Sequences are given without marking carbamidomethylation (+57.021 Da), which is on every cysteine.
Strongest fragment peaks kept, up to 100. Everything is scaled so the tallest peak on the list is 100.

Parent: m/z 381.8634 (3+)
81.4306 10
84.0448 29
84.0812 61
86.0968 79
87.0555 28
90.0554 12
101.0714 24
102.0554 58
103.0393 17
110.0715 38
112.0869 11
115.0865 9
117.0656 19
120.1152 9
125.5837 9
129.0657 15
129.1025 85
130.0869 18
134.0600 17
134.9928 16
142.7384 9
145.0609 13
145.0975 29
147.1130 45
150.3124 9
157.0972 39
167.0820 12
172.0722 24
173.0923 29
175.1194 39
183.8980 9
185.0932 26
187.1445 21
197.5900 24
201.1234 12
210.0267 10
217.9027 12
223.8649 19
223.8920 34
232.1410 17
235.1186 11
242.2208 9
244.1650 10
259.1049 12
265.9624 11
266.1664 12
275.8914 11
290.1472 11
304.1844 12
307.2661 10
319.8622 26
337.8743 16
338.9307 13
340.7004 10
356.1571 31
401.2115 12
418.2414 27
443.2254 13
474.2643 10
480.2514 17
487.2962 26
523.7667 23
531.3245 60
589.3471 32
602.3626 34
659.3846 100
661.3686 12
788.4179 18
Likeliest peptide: PSGNEGAIRDK (0.99)
Mods: none
Chemical formula: C46H78N16O18
Mass error: +0.3 ppm
From protein: Suppressor protein STM1 (STM1, P39015)
Observed mass: 1142.568 Da
Residues the ladder does not order: G3-N4, R9-D10
Ions assigned:
y1 +K	147.11
y3 +RD	418.24
y4 +I	531.32
y4^2	266.17
y5 +A	602.36
y6 +G	659.38
y9^2 +GNE	480.25
y10^2 +S	523.77
b2 +PS	185.09
b4 +GN	356.16
y1-18	129.10
y1-17	130.09
y3-17	401.21
y8-17^2	443.23
b2-18	167.08
a2	157.10
int. SGN	259.10
immonium E-18	84.04
immonium K-17	84.08
immonium L/I	86.10
immonium N	87.06
immonium E	102.06
immonium R-17	112.09

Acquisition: Species in the dataset: Chlamydomonas reinhardtii and Saccharomyces cerevisiae. Experimental condition: material: cell lysate; medium: full medium with 2% glucose; extract: GFP-Trap co-immunoprecipitation, on-bead tryptic digest. The sample was digested using trypsin. Data acquired on Q Exactive HF. These are deconvoluted peaks, so an ion of higher charge, the precursor included, can appear at its 1+ m/z.